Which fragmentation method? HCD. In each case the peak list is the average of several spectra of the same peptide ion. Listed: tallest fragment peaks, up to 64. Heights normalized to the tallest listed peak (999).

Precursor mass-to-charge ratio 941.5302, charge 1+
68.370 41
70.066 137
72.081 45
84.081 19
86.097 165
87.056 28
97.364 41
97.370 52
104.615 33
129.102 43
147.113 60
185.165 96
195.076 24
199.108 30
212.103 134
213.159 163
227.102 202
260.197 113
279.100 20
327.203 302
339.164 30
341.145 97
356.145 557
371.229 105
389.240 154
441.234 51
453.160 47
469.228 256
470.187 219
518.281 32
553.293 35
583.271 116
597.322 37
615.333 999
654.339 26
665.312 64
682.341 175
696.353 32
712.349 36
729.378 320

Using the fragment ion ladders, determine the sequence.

For the precursor at m/z 941.5302 in charge state 1+, the neutral mass is 940.523 Da.

y-ion ladder, read starting at the C-terminus, from H2O plus a proton (19.018):
y1 147.113: +128.095 = K
y2 260.197: +113.084 = L/I
y3 389.240: +129.043 = E
y4 518.281: +129.041 = E
y5 615.333: +97.052 = P
y6 729.378: +114.045 = N
From the final y ion to the full peptide (MH+): 212.15 = tentatively L/I + V, order unknown

b fragments, read from the N-terminus, starting with one proton (1.007):
b2 213.159: +212.152 = tentatively L/I + V, order unknown
b3 327.203: +114.044 = N
b5 553.293: +226.090 = tentatively E + P, order unknown
b6 682.341: +129.048 = E
Last b -> MH+ - H2O (whole peptide): 241.18 = tentatively K + L/I, order unknown

These steps get as far as (212.152 Da)NPEELK, leaving the gaps open. Mass does not tell L from I, so L stands for either.

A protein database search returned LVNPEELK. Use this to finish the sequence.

Gap 212.152 -> LV (212.152)
Whole peptide: calculated 940.523 Da, measured 940.523.

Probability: 0.99
Peaks accounted for:
147.113  y1
260.197  y2
389.240  y3
518.281  y4
615.333  y5
729.378  y6
213.159  b2
327.203  b3
553.293  b5
682.341  b6
129.102  y1-H2O
371.229  y3-H2O
597.322  y5-H2O
712.349  y6-NH3
665.312  b6-NH3
185.165  a2
654.339  a6
199.108  int(PE-CO)
212.103  int(NP)
227.102  int(PE)
341.145  int(NPE)
356.145  int(PEE)
469.228  int(PEEL)
470.187  int(NPEE)
70.066  immonium P
72.081  immonium V
84.081  immonium K-NH3
86.097  immonium L/I
87.056  immonium N